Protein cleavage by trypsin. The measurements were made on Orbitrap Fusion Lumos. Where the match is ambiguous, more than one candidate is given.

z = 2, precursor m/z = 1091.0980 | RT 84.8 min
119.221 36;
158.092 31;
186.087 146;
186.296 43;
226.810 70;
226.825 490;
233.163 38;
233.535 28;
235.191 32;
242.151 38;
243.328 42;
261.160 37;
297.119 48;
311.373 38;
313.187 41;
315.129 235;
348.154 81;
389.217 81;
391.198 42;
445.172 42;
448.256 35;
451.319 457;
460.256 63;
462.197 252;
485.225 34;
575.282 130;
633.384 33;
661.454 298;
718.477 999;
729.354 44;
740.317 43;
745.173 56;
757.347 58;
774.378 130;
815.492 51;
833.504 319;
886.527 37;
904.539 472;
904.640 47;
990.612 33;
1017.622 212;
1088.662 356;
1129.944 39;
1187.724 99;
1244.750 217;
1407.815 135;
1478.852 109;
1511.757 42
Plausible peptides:
1. NAEFLQAYGVAIADGPLK[TMTpro] (confidence 99%)
Formula: C94[13C]7H158N22[15N]2O29 | Theoretical neutral mass: 2180.1802 Da | Mass error: +0.6 ppm | Cleavages seen: 15 of 17 | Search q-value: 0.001 | Order taken from the database: N1-A2, P16-L17
Peak annotations:
- y1, 451.319
- y3, 661.454
- y4, 718.477
- y5, 833.504
- y6, 904.539
- y7, 1017.622
- y8, 1088.662
- y9, 1187.724
- y10, 1244.750
- y11, 1407.815
- y12, 1478.852
- b2, 186.087
- b3, 315.129
- b4, 462.197
- b5, 575.282
- b7, 774.378
- y5-H2O, 815.492
- y6-H2O, 886.527
- b3-H2O, 297.119
- b4-NH3, 445.172
- b7-NH3, 757.347
- a2, 158.092
- internal FL-CO, 233.163
- internal LQ, 242.151
- internal FL, 261.160
- internal LQA, 313.187
- internal AEF, 348.154
- internal FLQ, 389.217
- internal AYGV, 391.198
- internal FLQA, 460.256